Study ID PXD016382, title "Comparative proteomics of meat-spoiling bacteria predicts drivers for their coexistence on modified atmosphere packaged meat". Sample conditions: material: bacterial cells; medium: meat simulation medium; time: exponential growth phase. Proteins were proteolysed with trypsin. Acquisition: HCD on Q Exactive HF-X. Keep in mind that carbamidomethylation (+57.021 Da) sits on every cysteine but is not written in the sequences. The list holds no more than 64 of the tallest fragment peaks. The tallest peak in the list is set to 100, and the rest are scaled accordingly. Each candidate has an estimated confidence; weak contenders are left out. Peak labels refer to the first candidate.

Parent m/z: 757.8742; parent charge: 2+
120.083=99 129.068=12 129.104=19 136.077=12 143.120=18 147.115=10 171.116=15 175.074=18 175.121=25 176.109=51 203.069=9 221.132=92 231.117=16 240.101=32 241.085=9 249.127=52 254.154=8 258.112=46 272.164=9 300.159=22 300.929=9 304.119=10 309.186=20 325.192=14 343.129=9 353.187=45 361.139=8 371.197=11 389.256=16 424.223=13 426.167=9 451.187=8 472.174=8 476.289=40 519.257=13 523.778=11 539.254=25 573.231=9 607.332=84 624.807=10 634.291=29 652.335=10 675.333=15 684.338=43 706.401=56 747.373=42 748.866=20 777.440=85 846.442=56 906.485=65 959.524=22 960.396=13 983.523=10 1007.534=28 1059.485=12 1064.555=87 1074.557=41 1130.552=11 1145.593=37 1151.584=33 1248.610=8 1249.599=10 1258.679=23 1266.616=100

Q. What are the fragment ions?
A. 120.083 (immonium F), 143.120 (AV-CO internal), 171.116 (AV internal), 175.074 (N(deam)S-CO internal), 175.121 (y1), 203.069 (N(deam)S internal), 221.132 (a2), 231.117 (b2-H2O), 249.127 (b2), 300.159 (EAV internal), 304.119 (TN(deam)S internal), 361.139 (TN(deam)SG internal), 389.256 (y3), 451.187 (b4), 476.289 (y4), 523.778 (y10-H2O(2+)), 607.332 (y5), 624.807 (y12-H2O(2+)), 675.333 (y13-H2O(2+)), 684.338 (y13(2+)), 706.401 (y6), 748.866 (precursor-H2O(2+)), 777.440 (y7), 906.485 (y8), 1007.534 (y9), 1064.555 (y10), 1151.584 (y11), 1248.610 (y12-H2O), 1249.599 (y12-NH3), 1266.616 (y12)

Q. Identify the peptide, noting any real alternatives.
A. FTN(deam)SGTEAVMSTIR
How sure: 0.99

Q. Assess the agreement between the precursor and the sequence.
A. The m/z should be 757.8614 in theory, so the error is +16.9 ppm.